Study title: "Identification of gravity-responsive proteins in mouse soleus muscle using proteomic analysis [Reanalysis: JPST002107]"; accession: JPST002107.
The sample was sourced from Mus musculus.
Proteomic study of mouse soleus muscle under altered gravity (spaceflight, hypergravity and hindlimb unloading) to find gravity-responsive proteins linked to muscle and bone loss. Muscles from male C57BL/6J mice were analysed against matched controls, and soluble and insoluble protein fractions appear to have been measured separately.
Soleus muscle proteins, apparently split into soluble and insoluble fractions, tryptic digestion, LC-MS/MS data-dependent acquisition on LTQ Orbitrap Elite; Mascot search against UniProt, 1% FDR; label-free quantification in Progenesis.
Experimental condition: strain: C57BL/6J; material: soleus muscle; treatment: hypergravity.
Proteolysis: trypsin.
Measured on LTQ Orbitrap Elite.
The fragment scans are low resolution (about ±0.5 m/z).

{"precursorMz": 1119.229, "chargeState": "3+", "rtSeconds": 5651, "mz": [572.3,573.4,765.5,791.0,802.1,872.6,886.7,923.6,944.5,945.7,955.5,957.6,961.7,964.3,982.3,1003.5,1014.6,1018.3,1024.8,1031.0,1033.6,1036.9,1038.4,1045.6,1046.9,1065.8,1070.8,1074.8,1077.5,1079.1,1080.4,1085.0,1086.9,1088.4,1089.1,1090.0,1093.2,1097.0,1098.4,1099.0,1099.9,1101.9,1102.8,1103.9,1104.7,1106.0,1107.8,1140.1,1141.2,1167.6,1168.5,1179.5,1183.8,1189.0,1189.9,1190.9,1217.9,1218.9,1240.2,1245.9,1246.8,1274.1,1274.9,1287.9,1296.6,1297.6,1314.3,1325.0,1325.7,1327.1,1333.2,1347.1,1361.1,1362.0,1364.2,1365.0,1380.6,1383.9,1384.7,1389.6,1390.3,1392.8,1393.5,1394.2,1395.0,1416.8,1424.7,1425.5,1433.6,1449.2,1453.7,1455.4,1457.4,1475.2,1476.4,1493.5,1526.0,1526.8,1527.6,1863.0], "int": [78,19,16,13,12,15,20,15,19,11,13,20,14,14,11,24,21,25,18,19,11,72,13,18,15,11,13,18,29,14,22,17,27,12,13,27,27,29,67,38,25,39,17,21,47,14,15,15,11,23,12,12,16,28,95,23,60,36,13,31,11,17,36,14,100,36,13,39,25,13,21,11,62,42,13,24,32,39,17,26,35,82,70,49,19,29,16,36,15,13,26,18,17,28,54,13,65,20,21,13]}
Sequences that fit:
1) [+57.0215]-TFTTQETITNAETAKEWFLEAAKDPSAVAK: 65%
2) anything else: 35%
Observed mass: 3354.665 Da
Matched peaks:
ion	m/z
y24++	1296.6
b24++	1392.8
y6+	572.3
y28++	1526.0
y25++	1361.1
b24-H2O++	1383.9
y23++	1245.9
y22++	1189.0
y27++	1475.2
b9+	1080.4
y10+	957.6
y6+ isotope	573.4
y26++	1424.7
b6+	765.5
b18++	1079.1